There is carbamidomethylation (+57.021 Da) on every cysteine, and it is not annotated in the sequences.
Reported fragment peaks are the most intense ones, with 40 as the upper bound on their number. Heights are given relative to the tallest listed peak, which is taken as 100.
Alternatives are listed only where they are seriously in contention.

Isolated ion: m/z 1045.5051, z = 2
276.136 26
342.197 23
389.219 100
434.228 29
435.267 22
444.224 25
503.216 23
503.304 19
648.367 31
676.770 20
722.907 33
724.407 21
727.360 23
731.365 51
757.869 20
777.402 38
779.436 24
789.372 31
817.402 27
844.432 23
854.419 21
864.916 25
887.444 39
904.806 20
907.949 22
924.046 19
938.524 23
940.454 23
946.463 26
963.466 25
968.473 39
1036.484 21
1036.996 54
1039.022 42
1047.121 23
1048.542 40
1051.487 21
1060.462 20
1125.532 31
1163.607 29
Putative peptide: FQLINDYAANYETLTDAK, probability 85%; alternatively another sequence or form, probability 15%
Modified residues: none
Chemical formula: C94H140N22O32
Monoisotopic mass: 2089.0004 Da
Matched intensity: 38%
Precursor neutral mass: 2088.996 Da
Assignments: 434.228 -> y4+; 648.367 -> y6+; 777.402 -> y7+; 940.454 -> y8+; 1125.532 -> y10+; 907.949 -> y16++; 276.136 -> b2+; 389.219 -> b3+; 731.365 -> b6+; 963.466 -> y17-NH3++; 1036.484 -> precursor-H2O++; 1036.996 -> precursor-NH3++

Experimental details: The biological source of the sample is Flavobacterium sp. F52. Recorded for this sample: strain: DSM2064 (UW101); material: whole cells; medium: minimal A medium with xyloglucan. enzyme=trypsin. The peptides were measured on Orbitrap Fusion.